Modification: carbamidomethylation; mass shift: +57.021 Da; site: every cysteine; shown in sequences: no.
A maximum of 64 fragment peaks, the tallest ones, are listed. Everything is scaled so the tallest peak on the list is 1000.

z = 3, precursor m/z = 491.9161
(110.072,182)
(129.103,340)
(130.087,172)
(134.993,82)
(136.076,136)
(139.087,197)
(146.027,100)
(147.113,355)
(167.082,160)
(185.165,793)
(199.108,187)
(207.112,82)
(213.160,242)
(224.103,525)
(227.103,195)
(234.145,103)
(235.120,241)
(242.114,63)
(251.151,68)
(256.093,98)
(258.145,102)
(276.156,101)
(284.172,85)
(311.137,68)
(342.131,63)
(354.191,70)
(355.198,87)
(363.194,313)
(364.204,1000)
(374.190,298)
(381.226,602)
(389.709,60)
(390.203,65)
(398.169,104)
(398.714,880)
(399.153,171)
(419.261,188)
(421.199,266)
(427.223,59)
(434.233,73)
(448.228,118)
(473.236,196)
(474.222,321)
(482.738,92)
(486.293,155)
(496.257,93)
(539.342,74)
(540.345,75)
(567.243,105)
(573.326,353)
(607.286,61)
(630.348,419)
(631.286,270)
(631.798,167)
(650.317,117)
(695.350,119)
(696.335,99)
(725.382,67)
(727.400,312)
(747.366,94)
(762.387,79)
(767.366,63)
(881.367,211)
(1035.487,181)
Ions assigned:
ion	m/z
y3-NH3	364.204
a2	185.165
y3	381.226
y1	147.113
y1-H2O	129.103
y12^2	631.286
y12^3	421.199
b2	213.160
imm(H)	110.072
y10	1035.487
y1-NH3	130.087
int. PENG	398.169
y6	696.335
y4	496.257
y2	284.172
y7	767.366
int. Q[Deamidated]DP	342.131
y5-H2O	607.286
Call: VIPENGPAAQ[Deamidated]DPHK [0.60] / VIPEN[Deamidated]GPAAQDPHK [0.35]
From protein: 2-oxoglutarate dehydrogenase complex component E1 (Ogdh, Q60597); Residues: 884-897

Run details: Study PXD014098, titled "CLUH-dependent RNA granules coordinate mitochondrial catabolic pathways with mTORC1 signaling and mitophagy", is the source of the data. The sample was sourced from Mus musculus. Conditions of this sample: material: primary hepatocytes; genotype: liver-specific Cluh knockout. Digestion of the proteins employed trypsin. Instrument: Q Exactive, HCD.